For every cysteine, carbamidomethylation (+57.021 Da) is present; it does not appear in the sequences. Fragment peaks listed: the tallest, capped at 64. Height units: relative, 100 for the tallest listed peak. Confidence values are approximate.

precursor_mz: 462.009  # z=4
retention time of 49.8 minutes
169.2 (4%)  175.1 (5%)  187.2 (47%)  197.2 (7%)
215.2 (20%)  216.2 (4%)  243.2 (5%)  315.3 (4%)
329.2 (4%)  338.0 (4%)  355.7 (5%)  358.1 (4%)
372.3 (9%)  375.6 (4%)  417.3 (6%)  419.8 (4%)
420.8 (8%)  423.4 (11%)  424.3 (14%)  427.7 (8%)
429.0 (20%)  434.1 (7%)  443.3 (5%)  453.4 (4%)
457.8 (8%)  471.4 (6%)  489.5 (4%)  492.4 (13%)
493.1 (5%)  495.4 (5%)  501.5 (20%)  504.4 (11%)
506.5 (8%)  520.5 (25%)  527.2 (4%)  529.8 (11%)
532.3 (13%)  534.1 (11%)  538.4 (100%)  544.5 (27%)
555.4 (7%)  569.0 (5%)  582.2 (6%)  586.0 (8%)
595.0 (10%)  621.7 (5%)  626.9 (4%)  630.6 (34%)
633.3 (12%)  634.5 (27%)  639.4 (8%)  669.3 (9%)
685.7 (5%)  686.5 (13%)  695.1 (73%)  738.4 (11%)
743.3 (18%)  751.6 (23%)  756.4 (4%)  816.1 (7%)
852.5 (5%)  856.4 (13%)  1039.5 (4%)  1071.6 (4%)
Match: TIELEALRGTKESLER
Confidence: very strong, 99%
Lower-ranked matches: none in contention
PTMs: none
Molecular formula: C78H137N23O28
Monoisotopic mass: 1844.0003 Da
Bonds covered: 11 of 15
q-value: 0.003
Observed mass: 1844.007 Da
Order not shown by the fragments: T1-I2, R8-G9, T10-K11, L14-E15
Ions assigned: 175.1 is y1, 187.2 is a2, 197.2 is b2-H2O, 215.2 is b2, 417.3 is y3, 420.8 is y11^3+, 492.4 is b9^2+, 501.5 is y13^3+, 504.4 is y4, 534.1 is b10-H2O^2+, 538.4 is y9^2+, 544.5 is y14^3+, 595.0 is y10^2+, 630.6 is y11^2+, 633.3 is y5, 639.4 is b6-H2O, 695.1 is y12^2+, 751.6 is y13^2+, 816.1 is y14^2+

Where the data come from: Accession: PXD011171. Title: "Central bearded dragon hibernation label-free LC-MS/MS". The sample originates from Pogona vitticeps. The digestion used trypsin. These spectra were measured on Orbitrap Fusion Lumos. Fragment masses are of low resolution, good to about 0.5 m/z.